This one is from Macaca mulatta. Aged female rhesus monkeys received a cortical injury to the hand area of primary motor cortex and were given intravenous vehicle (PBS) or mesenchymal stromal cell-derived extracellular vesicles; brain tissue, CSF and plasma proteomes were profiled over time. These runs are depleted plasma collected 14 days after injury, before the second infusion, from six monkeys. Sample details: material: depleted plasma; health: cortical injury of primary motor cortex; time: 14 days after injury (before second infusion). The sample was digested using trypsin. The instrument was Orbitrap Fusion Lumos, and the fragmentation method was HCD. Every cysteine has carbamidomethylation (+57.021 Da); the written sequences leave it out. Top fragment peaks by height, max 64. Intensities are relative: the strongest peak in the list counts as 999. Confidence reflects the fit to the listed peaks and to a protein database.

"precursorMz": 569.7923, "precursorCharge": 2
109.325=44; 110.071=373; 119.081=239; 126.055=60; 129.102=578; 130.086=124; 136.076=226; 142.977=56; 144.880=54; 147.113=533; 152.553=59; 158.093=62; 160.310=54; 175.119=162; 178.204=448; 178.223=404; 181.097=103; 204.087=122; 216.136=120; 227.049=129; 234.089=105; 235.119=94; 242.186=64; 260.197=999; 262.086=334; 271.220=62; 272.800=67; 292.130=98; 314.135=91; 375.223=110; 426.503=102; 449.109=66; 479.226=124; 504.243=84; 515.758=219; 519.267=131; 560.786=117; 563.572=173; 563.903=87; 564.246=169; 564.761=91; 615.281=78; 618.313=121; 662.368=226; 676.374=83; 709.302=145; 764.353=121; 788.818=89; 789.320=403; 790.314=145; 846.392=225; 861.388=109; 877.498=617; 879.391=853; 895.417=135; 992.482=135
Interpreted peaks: y1+ (147.113), y2+ (260.197), y3+ (375.223), y6+ (662.368), y8+ (877.498), y9++ (519.267), b2+ (262.086), b5+ (564.246), b7+ (764.353), b8+ (879.391), b9+ (992.482), y1-H2O+ (129.102), y1-NH3+ (130.086), y2-H2O+ (242.186), b8-H2O+ (861.388), a2+ (234.089), prec-H2O++ (560.786), internal SK (216.136)
Proposed peptide: TCSKSSIDIK
Assignment confidence: 99%
PTMs: only the fixed ones
Precursor error: +0.1 ppm
Intensity explained: 50%
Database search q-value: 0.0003
Source protein: Complement factor H (CFH, H9H3P6)
Species: Macaca mulatta
Measured neutral mass: 1137.570 Da